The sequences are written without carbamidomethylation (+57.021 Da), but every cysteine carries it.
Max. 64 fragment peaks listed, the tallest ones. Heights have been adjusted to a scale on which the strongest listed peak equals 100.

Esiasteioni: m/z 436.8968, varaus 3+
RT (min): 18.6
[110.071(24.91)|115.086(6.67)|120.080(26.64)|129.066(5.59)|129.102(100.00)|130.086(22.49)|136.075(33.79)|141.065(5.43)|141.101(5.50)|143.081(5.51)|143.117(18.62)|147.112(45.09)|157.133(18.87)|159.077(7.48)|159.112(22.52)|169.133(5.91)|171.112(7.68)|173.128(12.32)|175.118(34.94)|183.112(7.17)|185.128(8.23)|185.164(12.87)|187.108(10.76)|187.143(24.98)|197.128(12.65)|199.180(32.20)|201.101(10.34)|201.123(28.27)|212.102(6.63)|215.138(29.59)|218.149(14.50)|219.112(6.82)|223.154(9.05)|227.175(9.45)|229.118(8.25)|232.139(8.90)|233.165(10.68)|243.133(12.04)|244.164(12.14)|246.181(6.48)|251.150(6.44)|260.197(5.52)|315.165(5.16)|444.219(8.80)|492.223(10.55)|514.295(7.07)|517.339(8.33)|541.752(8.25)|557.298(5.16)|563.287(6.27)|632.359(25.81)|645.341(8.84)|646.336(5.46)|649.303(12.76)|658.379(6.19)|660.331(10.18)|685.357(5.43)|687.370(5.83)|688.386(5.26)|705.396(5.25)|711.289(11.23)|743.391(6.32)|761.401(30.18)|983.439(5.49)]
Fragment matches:
immonium Y 136.075
y1 175.118
a2 199.180
b2 227.175
y8(2+) 492.223
y9(2+) 541.752
y5 711.289
y8 983.439
Best hit: IIVGSKEEYDR, probability 0.90
Chemical formula: C57H93N15O20 | Theoretical neutral mass: 1307.6721 Da | Bonds covered: 4 of 10 | Precursor neutral mass: 1307.669 Da | Stretches of unproven order: G4-K6, E7-D10

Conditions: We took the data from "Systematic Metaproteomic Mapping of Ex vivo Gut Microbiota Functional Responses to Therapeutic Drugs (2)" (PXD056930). Recorded for this sample: organism: human gut metagenome; material: feces (ex vivo cultured gut microbiota). Enzyme used for proteolysis: trypsin. How were the spectra acquired? On Orbitrap Exploris 480, using HCD.